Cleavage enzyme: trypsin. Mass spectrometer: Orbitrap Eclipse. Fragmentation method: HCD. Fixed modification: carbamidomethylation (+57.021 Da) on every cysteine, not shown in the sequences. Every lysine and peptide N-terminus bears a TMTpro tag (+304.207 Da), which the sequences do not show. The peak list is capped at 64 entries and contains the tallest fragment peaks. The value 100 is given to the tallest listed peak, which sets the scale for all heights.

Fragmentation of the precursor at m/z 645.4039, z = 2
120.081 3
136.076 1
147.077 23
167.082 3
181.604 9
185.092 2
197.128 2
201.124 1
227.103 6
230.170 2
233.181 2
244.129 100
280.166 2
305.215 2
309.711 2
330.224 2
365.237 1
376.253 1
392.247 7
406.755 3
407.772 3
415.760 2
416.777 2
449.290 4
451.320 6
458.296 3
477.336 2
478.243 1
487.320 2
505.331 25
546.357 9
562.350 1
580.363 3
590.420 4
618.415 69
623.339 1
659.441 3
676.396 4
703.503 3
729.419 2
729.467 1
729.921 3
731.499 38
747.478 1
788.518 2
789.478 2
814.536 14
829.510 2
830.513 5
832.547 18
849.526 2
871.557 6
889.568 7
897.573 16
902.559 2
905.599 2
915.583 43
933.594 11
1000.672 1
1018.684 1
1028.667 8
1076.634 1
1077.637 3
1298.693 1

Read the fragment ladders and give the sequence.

Neutral precursor mass: 1288.793 Da, from m/z 645.4039 at charge 2+.

b-ion ladder, read starting at the N-terminus, from a single proton (1.007):
b1 392.247: +391.240 = S with the terminal +304.21
b2 505.331: +113.084 = L/I
b3 618.415: +113.084 = L/I
b4 731.499: +113.084 = L/I
b5 832.547: +101.048 = T
b6 933.594: +101.047 = T
Subtract the last b ion from the whole peptide (MH+, less water): 338.20 = a gap that this step does not resolve

So far the sequence reads SLLLTT[gap 338.20], with masses in place of the unread parts. Read L as L or I.

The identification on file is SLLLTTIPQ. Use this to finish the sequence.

IPQ weighs 338.195, for the gap of 338.20.
Total: 1288.793 Da calculated, 1288.793 Da from the precursor.

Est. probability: 99%
Peak assignments:
147.08: y1
244.13: y2
392.25: b1
505.33: b2
618.42: b3
731.50: b4
832.55: b5
933.59: b6
227.10: y2-NH3
487.32: b2-H2O
814.54: b5-H2O
915.58: b6-H2O
1028.67: b7-H2O
477.34: a2
590.42: a3
703.50: a4
905.60: a6
305.22: tag ion